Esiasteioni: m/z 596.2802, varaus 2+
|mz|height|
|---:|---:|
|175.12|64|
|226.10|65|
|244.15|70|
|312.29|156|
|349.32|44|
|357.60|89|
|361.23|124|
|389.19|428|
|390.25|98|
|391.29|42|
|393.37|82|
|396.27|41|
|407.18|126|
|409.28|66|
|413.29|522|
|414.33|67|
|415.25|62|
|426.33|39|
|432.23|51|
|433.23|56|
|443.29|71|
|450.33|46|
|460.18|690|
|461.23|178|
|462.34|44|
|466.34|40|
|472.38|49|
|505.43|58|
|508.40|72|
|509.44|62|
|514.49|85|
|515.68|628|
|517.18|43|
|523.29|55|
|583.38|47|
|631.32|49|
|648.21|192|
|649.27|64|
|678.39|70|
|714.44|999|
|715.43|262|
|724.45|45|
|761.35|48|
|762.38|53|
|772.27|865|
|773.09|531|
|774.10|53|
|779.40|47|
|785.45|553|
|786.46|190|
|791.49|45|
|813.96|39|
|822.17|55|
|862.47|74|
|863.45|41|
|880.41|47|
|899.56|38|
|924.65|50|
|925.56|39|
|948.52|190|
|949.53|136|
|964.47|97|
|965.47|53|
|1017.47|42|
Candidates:
  ENYAMGLTHR: 99%
Formula: C50H78N16O16S
Mass error: -3.7 ppm
Intensity explained: 57%
Fragment assignments: {"175.12": "y(1)", "312.29": "y(2)", "413.29": "y(3)", "583.38": "y(5)", "714.44": "y(6)", "357.60": "y(6)²⁺", "785.45": "y(7)", "393.37": "y(7)²⁺", "948.52": "y(8)", "244.15": "b(2)", "407.18": "b(3)", "779.40": "b(7)", "880.41": "b(8)", "1017.47": "b(9)", "396.27": "y(3)-NH3", "508.40": "y(4)-H2O", "226.10": "b(2)-H2O", "389.19": "b(3)-H2O", "460.18": "b(4)-H2O", "648.21": "b(6)-H2O", "761.35": "b(7)-H2O", "762.38": "b(7)-NH3", "862.47": "b(8)-H2O", "450.33": "a(4)", "414.33": "y(3)+i", "715.43": "y(6)+i", "786.46": "y(7)+i", "949.53": "y(8)+i"}

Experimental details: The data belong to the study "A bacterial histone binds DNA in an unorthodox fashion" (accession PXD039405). Sample conditions: organism: Bdellovibrio bacteriovorus; material: cells; extract: sucrose gradient top fraction (soluble cytosolic proteins); method: LTQ Orbitrap Velos, CID, 120 min stepped gradient. Proteins were digested with trypsin. The spectra were recorded with CID fragmentation. Fragment masses are of low resolution, good to about 0.5 m/z.